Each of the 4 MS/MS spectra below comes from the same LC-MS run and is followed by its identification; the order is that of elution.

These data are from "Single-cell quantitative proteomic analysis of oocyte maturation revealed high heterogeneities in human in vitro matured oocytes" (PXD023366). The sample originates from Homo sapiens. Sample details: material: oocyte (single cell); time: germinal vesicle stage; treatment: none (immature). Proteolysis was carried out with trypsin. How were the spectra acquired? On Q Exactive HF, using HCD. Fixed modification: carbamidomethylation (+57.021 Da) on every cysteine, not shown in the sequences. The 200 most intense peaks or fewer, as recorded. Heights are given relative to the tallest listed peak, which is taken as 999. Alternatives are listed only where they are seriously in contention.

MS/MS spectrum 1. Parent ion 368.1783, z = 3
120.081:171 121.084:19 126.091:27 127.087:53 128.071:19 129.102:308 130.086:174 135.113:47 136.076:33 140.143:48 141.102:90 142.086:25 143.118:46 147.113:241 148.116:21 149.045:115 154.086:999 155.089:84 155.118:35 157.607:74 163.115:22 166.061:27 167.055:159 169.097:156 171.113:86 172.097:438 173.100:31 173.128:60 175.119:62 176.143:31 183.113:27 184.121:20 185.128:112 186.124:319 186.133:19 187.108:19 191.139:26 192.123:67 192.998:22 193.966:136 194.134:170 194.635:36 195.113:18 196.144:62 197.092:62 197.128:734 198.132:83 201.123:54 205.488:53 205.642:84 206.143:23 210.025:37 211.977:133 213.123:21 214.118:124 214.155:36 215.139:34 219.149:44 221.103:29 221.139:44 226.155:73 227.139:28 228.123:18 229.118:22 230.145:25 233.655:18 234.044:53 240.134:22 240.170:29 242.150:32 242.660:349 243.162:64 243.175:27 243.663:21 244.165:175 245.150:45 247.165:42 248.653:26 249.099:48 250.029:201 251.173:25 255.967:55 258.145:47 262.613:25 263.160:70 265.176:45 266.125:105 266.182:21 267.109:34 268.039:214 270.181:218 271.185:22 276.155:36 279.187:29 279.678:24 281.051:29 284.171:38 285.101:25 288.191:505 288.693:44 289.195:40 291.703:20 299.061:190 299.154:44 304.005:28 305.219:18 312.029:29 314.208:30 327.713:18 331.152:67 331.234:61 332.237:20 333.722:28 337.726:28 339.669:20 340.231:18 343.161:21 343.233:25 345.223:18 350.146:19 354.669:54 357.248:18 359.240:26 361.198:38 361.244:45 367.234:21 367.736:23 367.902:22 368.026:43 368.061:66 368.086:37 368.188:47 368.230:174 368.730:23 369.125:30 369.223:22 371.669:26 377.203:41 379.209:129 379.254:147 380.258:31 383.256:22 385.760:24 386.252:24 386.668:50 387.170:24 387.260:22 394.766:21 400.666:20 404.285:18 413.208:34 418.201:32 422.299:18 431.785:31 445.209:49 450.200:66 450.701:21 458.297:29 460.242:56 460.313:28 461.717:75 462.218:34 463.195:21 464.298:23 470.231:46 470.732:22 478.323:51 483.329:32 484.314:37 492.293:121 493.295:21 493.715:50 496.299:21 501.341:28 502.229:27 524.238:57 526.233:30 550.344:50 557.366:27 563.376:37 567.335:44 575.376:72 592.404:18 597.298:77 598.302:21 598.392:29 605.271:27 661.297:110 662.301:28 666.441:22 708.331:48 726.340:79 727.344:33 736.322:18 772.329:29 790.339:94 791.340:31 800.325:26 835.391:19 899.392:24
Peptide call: VNVEHM[Oxidation]TEK - 0.90
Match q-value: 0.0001; Residues the ladder does not order: none
Ions assigned: [(186.12, "a(2)"), (129.10, "y(1)-H2O"), (147.11, "y(1)"), (130.09, "y(1)-NH3"), (214.12, "b(2)"), (661.30, "y(5)"), (790.34, "y(6)"), (726.34, "y(6)-CH4SO"), (597.30, "y(5)-CH4SO"), (331.15, "y(5)²⁺"), (197.09, "b(2)-NH3"), (524.24, "y(4)"), (460.24, "y(4)-CH4SO"), (386.67, "y(6)-H2O²⁺"), (493.72, "y(8)-NH3²⁺"), (445.21, "y(7)²⁺"), (258.15, "y(2)-H2O"), (470.23, "y(8)-CH4SO²⁺"), (299.15, "y(5)-CH4SO²⁺"), (377.20, "y(3)"), (276.16, "y(2)"), (413.21, "y(7)-CH4SO²⁺"), (727.34, "y(6)-CH4SO iso1"), (791.34, "y(6) iso1"), (772.33, "y(6)-H2O"), (662.30, "y(5) iso1"), (502.23, "y(8)²⁺"), (387.17, "y(6)-H2O²⁺ iso1"), (470.73, "y(8)-CH4SO²⁺ iso1"), (148.12, "y(1) iso1"), (598.30, "y(5)-CH4SO iso1")]

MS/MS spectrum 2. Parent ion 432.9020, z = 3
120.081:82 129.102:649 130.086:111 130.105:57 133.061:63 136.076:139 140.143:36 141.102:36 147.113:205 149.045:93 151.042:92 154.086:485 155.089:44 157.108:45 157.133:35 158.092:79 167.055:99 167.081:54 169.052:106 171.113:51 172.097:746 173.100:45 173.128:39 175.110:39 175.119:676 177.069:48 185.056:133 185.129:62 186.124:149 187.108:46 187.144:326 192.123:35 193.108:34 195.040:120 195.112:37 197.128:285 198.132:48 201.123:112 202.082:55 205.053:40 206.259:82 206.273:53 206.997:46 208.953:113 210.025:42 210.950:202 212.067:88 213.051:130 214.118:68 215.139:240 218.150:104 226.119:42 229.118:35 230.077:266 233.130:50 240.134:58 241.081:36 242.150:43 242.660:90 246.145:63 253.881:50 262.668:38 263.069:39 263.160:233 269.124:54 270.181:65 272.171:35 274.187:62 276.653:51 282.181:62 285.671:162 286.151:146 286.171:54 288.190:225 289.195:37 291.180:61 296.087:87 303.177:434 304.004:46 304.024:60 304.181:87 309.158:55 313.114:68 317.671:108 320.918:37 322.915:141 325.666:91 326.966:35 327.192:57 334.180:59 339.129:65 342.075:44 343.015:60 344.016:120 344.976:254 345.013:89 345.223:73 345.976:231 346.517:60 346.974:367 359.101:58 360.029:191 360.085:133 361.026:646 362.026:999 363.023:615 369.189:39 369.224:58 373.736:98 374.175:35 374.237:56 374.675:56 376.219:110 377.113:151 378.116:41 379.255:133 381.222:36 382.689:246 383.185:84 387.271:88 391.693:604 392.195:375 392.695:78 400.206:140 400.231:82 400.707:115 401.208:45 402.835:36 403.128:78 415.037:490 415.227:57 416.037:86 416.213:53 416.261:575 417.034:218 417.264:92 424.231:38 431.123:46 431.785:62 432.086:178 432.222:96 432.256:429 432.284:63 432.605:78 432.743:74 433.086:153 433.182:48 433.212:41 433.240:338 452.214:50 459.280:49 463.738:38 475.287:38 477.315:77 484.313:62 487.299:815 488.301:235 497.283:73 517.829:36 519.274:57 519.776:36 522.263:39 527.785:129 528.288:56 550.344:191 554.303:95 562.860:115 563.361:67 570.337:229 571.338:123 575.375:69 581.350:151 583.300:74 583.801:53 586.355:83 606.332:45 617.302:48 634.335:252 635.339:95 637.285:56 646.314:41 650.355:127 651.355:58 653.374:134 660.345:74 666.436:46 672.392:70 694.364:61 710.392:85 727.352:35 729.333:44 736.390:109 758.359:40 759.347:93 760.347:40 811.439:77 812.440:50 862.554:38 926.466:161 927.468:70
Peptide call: IEKDTEGHLVR - 0.90
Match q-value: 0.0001; Residues the ladder does not order: I1-E2
Ions assigned: [(175.12, "y(1)"), (215.14, "a(2)"), (926.47, "y(8)"), (581.35, "y(5)"), (527.79, "y(9)²⁺"), (387.27, "y(3)"), (710.39, "y(6)"), (158.09, "y(1)-NH3"), (811.44, "y(7)"), (583.30, "y(10)-H2O²⁺"), (927.47, "y(8) iso1"), (274.19, "y(2)"), (291.18, "y(5)²⁺"), (519.27, "y(9)-NH3²⁺"), (528.29, "y(9)²⁺ iso1"), (583.80, "y(10)-H2O²⁺ iso1"), (812.44, "y(7) iso1"), (157.11, "y(1)-H2O"), (463.74, "y(8)²⁺"), (262.67, "y(4)²⁺"), (519.78, "y(9)-NH3²⁺ iso1")]
Probable co-eluting peptide: DNM[Oxidation]ALQR, charge 2, m/z 432.21; its peaks: b(2) 230.08, y(2) 303.18, b(3) 377.11, y(3) 416.26, y(4) 487.30, y(5) 634.34

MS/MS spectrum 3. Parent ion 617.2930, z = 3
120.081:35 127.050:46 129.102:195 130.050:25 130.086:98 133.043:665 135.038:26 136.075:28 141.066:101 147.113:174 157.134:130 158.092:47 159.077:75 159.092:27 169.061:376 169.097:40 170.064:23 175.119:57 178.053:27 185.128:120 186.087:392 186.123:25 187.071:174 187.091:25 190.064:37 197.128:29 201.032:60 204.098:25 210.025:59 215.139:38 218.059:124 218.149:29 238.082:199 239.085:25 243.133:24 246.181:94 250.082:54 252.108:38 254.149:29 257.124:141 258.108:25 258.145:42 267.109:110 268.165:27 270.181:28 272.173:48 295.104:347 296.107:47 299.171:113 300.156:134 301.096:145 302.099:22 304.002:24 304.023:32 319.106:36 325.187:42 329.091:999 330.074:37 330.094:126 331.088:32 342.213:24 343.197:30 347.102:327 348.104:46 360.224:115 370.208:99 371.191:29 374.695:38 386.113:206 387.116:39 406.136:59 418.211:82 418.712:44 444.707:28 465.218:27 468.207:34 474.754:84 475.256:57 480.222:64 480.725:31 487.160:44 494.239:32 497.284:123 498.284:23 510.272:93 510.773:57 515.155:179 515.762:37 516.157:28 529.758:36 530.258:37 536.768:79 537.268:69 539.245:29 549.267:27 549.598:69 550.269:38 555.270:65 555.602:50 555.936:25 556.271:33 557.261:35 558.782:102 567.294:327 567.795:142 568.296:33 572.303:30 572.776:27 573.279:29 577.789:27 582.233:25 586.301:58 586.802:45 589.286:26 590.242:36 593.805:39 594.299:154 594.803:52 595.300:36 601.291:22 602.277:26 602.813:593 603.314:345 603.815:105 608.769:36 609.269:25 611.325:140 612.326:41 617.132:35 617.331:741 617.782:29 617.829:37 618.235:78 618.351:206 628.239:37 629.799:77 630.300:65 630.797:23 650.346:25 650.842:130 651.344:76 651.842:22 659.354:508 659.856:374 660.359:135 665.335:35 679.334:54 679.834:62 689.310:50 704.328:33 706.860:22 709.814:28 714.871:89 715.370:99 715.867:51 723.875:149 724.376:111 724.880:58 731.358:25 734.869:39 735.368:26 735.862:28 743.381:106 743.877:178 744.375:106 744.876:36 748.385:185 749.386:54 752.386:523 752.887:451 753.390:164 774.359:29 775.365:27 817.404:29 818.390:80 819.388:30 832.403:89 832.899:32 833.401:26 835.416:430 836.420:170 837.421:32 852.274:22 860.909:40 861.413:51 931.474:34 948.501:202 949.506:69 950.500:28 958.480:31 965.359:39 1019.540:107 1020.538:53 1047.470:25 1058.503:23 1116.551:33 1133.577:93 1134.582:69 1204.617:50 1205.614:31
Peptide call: EGCGELANALSHNHNVK - 0.99
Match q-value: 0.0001; Residues the ladder does not order: none
Ions assigned: [(329.09, "b(3)-H2O"), (133.04, "immonium C(cam)"), (602.81, "y(11)²⁺"), (752.39, "y(14)²⁺"), (659.35, "y(12)²⁺"), (752.89, "y(14)²⁺ iso1"), (835.42, "y(7)"), (186.09, "int. AN"), (169.06, "b(2)-H2O"), (659.86, "y(12)²⁺ iso1"), (603.31, "y(11)²⁺ iso1"), (347.10, "b(3)"), (567.29, "y(10)²⁺"), (386.11, "b(4)-H2O"), (948.50, "y(8)"), (129.10, "y(1)-H2O"), (748.39, "y(6)"), (515.16, "b(5)-H2O"), (743.88, "y(14)-NH3²⁺"), (147.11, "y(1)"), (187.07, "b(2)"), (836.42, "y(7) iso1"), (753.39, "y(14)²⁺ iso2"), (594.30, "y(5)-NH3"), (723.88, "y(13)²⁺"), (567.80, "y(10)²⁺ iso1"), (257.12, "int. ANA"), (611.33, "y(5)"), (660.36, "y(12)²⁺ iso2"), (300.16, "int. GEL"), (650.84, "y(12)-NH3²⁺"), (157.13, "int. LA-CO"), (330.09, "b(3)-H2O iso1"), (218.06, "int. GC"), (497.28, "y(4)"), (185.13, "int. LA"), (360.22, "y(3)"), (299.17, "int. LAN"), (724.38, "y(13)²⁺ iso1"), (1019.54, "y(9)"), (744.38, "y(14)-NH3²⁺ iso1"), (743.38, "y(14)-H2O²⁺"), (603.82, "y(11)²⁺ iso2"), (558.78, "y(10)-NH3²⁺"), (370.21, "int. LANA"), (715.37, "y(13)-H2O²⁺ iso1"), (130.09, "y(1)-NH3"), (246.18, "y(2)"), (1133.58, "y(10)"), (510.27, "y(9)²⁺"), (832.40, "y(15)²⁺"), (714.87, "y(13)-H2O²⁺"), (474.75, "y(8)²⁺"), (418.21, "y(7)²⁺"), (818.39, "y(7)-NH3"), (651.34, "y(12)-NH3²⁺ iso1"), (159.08, "a(2)"), (949.51, "y(8) iso1"), (1134.58, "y(10) iso1"), (555.27, "y(15)³⁺"), (724.88, "y(13)²⁺ iso2"), (510.77, "y(9)²⁺ iso1"), (475.26, "y(8)²⁺ iso1"), (749.39, "y(6) iso1"), (1020.54, "y(9) iso1"), (715.87, "y(13)-H2O²⁺ iso2"), (861.41, "y(16)²⁺ iso1"), (1204.62, "y(11)"), (555.60, "y(15)³⁺ iso1"), (158.09, "int. AN-CO"), (348.10, "b(3) iso1"), (418.71, "y(7)²⁺ iso1"), (612.33, "y(5) iso1"), (860.91, "y(16)²⁺"), (593.81, "y(11)-H2O²⁺"), (387.12, "b(4)-H2O iso1"), (252.11, "int. HN"), (215.14, "int. EL-CO"), (374.70, "y(6)²⁺"), (628.24, "b(6)-H2O"), (190.06, "int. GC-CO"), (595.30, "y(5)-NH3 iso1"), (319.11, "a(3)"), (744.88, "y(14)-NH3²⁺ iso2"), (931.47, "y(8)-NH3"), (1116.55, "y(10)-NH3"), (568.30, "y(10)²⁺ iso2"), (556.27, "y(15)³⁺ iso3"), (832.90, "y(15)²⁺ iso1"), (837.42, "y(7) iso2"), (1205.61, "y(11) iso1"), (343.20, "y(3)-NH3"), (819.39, "y(7)-NH3 iso1"), (371.19, "int. GELA"), (817.40, "y(7)-H2O"), (516.16, "b(5)-H2O iso1"), (465.22, "int. NHNV"), (833.40, "y(15)²⁺ iso2"), (187.09, "int. AN iso1"), (650.35, "y(12)-H2O²⁺"), (555.94, "y(15)³⁺ iso2"), (731.36, "y(6)-NH3"), (243.13, "int. EL"), (342.21, "y(3)-H2O"), (498.28, "y(4) iso1"), (170.06, "b(2)-H2O iso1"), (651.84, "y(12)-NH3²⁺ iso2")]

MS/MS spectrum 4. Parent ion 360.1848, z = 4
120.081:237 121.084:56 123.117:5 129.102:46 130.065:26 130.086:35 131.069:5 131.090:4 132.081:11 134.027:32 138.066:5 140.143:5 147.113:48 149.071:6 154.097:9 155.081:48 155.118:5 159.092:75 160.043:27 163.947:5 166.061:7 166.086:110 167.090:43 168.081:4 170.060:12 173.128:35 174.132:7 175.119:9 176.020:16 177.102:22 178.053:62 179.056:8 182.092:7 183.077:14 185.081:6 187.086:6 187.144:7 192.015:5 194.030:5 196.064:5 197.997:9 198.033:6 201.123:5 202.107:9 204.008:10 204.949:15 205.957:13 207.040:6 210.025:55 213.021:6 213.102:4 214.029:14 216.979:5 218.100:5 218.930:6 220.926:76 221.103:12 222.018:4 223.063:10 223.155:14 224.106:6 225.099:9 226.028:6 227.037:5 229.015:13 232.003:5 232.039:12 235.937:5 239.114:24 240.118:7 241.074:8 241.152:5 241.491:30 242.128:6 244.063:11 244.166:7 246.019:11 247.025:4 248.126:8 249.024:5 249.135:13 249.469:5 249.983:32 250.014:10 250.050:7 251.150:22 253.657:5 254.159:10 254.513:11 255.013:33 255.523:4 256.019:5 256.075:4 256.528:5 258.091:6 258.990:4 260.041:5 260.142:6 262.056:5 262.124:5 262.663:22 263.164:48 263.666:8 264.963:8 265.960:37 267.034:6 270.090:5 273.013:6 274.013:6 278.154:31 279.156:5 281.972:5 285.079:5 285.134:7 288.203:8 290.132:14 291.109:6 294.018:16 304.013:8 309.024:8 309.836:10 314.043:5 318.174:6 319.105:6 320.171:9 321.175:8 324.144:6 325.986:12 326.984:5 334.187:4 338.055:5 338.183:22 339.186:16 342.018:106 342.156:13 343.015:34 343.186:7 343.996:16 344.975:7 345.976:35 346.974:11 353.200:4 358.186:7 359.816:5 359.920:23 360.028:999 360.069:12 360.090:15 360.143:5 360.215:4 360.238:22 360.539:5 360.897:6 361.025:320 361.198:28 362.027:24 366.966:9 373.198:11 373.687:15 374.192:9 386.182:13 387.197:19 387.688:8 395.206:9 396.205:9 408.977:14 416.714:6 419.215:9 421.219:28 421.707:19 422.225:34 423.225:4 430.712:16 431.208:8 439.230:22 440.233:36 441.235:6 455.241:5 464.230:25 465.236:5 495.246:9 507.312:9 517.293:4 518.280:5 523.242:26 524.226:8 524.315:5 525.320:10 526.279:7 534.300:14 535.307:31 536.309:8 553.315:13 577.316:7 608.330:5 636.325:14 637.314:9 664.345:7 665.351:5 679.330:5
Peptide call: [Gln->pyro-Glu]-QAGFHIHSLWMK - 0.99
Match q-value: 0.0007; Residues the ladder does not order: Q1-A2, G3-F4
Ions assigned: [(120.08, "immonium F"), (159.09, "immonium W"), (121.08, "immonium F iso1"), (147.11, "y(1)"), (155.08, "a(2)"), (129.10, "y(1)-H2O"), (130.09, "y(1)-NH3"), (278.15, "y(2)"), (464.23, "y(3)"), (338.18, "int. IHS"), (183.08, "b(2)"), (342.16, "int. GFH"), (320.17, "int. IHS-H2O"), (419.22, "y(10)³⁺"), (637.31, "b(6)"), (431.21, "b(8)²⁺"), (387.69, "b(7)²⁺"), (524.23, "b(5)"), (526.28, "y(8)²⁺"), (577.32, "y(4)"), (664.35, "y(5)"), (260.14, "y(2)-H2O"), (224.11, "y(3)-NH3²⁺"), (455.24, "int. GFHI"), (279.16, "y(2) iso1"), (665.35, "y(5) iso1"), (465.24, "y(3) iso1"), (131.09, "y(1)-NH3 iso1")]